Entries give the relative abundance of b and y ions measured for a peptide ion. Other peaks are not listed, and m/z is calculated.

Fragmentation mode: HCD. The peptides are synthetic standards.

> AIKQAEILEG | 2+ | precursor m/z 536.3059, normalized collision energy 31
185.128(9) b2|205.082(19) y2|313.223(3) b3
318.166(15) y3|321.184(9) b6^2|377.727(4) b7^2
441.282(12) b4|512.319(9) b5|641.362(60) b6
754.446(100) b7|867.530(26) b8|887.483(13) y8

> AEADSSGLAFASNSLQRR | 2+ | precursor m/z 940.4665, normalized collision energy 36
175.119(23) y1|201.087(26) b2|272.124(7) b3
387.151(6) b4|474.183(2) b5|539.791(6) y9^2
561.215(2) b6|575.310(4) y10^2|618.237(5) b7
631.852(4) y11^2|659.395(2) y5|660.363(7) y12^2
703.879(7) y13^2|731.321(5) b8|747.395(100) y14^2
773.438(4) y6|802.358(4) b9|804.908(4) y15^2
840.427(28) y16^2|904.948(2) y17^2|1078.575(5) y9
1149.612(5) y10|1406.750(3) y13|1705.814(2) b17

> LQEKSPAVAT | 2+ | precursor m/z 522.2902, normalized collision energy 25
120.066(29) y1|191.103(60) y2|242.150(34) b2
290.171(3) y3|371.193(6) b3|377.708(7) b7^2
427.243(40) b8^2|458.261(4) y5|462.761(46) b9^2
465.748(5) y9^2|499.287(4) b4|545.293(2) y6
586.320(7) b5|673.388(6) y7|683.372(11) b6
754.409(41) b7|802.430(42) y8|853.478(100) b8
924.515(31) b9|930.489(2) y9

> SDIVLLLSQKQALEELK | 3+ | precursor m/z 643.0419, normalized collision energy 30
147.113(12) y1|203.066(23) b2|260.197(15) y2
316.150(51) b3|389.239(5) y3|415.219(23) b4
479.782(2) y8^2|518.282(9) y4|528.303(10) b5
587.327(35) y10^2|631.366(8) y5|641.387(5) b6
643.869(62) y11^2|700.411(49) y12^2|702.403(9) y6
756.953(100) y13^2|806.488(89) y14^2|830.462(15) y7
863.030(31) y15^2|920.543(3) y16^2|958.557(9) y8
1086.615(7) y9|1173.647(16) y10

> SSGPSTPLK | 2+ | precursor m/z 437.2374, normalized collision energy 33
147.113(44) y1|175.071(30) b2|260.197(8) y2
321.695(66) y6^2|350.205(11) y7^2|357.250(100) y3
458.297(19) y4|545.329(48) y5|642.382(48) y6
699.404(85) y7|786.436(14) y8

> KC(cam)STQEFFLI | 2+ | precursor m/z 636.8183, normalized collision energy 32
132.102(37) y1|245.186(53) y2|367.661(11) b6^2
441.195(8) b7^2|605.271(12) b5|734.314(75) b6
881.382(100) b7|1028.451(99) b8|1141.535(18) b9

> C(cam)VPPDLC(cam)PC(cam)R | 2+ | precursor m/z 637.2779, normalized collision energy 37
175.119(40) y1|260.106(15) b2|432.202(34) y3
459.202(58) y7^2|507.728(100) y8^2|592.233(26) y4
705.317(86) y5|820.344(55) y6|917.397(96) y7
1014.450(90) y8

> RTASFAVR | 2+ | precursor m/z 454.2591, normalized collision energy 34
175.119(100) y1|258.156(2) b2|274.187(3) y2
317.669(3) b6^2|345.224(6) y3|416.225(9) b4
492.293(6) y4|563.294(32) b5|579.325(17) y5
634.331(78) b6|650.362(40) y6|733.399(37) b7
751.410(62) y7

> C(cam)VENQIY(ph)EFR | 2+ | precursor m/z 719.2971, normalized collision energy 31
175.119(55) y1|260.106(78) b2|322.187(35) y2
389.149(35) b3|451.230(12) y3|694.260(100) y4
807.344(73) y5|1049.445(91) y7|1178.488(95) y8

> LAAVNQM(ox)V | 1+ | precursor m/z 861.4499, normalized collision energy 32
185.128(41) b2|256.166(100) b3|265.122(87) y2
355.234(24) b4|393.180(46) y3|469.277(26) b5
507.223(52) y4|597.336(26) b6|606.292(8) y5
677.329(7) y6|744.371(10) b7

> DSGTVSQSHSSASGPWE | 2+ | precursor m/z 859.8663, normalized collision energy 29
148.060(13) y1|203.066(11) b2|260.088(4) b3
334.140(25) y2|361.135(41) b4|431.193(100) y3
460.204(8) b5|488.214(43) y4|547.236(6) b6
575.246(22) y5|646.283(10) y6|675.294(10) b7
693.300(10) b15^2|899.385(9) b9|957.406(8) y9
986.417(12) b10|1044.438(17) y10|1073.449(13) b11
1144.487(32) b12|1172.497(5) y11|1231.519(26) b13
1259.529(35) y12|1288.540(37) b14|1358.597(6) y13